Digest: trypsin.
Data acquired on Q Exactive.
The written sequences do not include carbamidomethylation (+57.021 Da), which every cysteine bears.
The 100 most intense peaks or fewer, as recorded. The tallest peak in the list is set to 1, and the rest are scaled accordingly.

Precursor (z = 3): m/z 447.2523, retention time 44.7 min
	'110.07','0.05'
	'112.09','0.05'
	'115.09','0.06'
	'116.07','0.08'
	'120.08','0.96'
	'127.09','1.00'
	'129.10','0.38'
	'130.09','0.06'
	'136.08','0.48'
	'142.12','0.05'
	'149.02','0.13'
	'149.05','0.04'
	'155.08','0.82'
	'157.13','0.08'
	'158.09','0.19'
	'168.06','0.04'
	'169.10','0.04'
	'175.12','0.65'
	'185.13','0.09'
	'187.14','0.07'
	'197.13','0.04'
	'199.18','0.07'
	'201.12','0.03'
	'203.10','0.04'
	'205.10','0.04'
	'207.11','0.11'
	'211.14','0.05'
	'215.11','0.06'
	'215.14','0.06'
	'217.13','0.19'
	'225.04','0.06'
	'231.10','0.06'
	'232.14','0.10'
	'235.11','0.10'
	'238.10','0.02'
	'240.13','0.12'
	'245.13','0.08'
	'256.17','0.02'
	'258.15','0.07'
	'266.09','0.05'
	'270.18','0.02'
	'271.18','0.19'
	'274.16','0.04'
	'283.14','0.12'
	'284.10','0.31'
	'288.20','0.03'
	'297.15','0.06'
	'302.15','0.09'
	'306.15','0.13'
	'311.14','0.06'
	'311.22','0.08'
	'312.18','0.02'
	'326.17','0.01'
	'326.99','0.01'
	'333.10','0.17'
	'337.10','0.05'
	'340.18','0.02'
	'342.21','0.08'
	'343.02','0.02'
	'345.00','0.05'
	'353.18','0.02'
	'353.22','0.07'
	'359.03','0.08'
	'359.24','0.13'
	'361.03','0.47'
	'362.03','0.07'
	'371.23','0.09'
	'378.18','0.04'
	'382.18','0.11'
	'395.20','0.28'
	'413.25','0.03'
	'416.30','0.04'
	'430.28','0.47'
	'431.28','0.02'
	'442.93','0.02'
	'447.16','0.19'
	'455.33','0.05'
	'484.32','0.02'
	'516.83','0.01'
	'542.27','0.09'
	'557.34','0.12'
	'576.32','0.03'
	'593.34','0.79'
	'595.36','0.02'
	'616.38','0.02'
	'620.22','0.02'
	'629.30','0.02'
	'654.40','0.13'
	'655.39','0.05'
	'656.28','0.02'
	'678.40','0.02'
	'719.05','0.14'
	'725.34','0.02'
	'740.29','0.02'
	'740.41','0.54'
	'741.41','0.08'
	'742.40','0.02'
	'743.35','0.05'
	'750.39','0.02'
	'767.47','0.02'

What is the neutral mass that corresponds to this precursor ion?
Using (m/z − 1.00728) × 3, the mass is 1338.735 Da.

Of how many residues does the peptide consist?
Its length is 12 residues.

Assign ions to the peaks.
- y1 +R, 175.12
- y2 +G, 232.14
- y3 +Y, 395.20
- y4 +F, 542.27
- y5 +S, 629.30
- y7 +GG, 743.35
- b2 +EK, 258.15
- b3 +I, 371.23
- b4 +I, 484.32
- y1-NH3, 158.09
- y2-NH3, 215.11
- y3-NH3, 378.18
- y7-H2O, 725.34
- b2-H2O, 240.13
- b3-H2O, 353.22
- immonium R-NH3, 112.09
- immonium F, 120.08
- immonium Y, 136.08

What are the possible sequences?
EKIILGGSFYGR
Certainty: very high, 99%
Apparently also in the isolation window: GPFYAALR, 2+, precursor 447.75. Ions: b2 155.08, y2 288.20, b3 302.15, y3 359.24, y4 430.28, y5 593.34, y6 740.41